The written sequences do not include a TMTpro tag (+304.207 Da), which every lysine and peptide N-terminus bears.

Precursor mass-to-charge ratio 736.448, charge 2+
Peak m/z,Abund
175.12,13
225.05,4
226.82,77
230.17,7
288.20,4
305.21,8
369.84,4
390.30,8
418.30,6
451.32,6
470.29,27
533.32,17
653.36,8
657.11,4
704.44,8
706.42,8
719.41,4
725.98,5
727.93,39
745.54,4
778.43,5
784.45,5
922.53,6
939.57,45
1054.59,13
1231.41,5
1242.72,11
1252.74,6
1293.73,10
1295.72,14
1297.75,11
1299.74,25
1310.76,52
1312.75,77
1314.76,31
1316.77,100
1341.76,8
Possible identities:
* IDANFKR, 80%
* another sequence or form, 20%
Ions assigned: 175.12: y1; 305.21: tag ion; 390.30: a1; 418.30: b1; 470.29: y5 2+; 533.32: b2; 727.93: p-NH3 2+; 922.53: y5-NH3; 939.57: y5; 1054.59: y6

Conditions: The proteins underwent trypsin digestion. Note that the instrument was Orbitrap Fusion Lumos.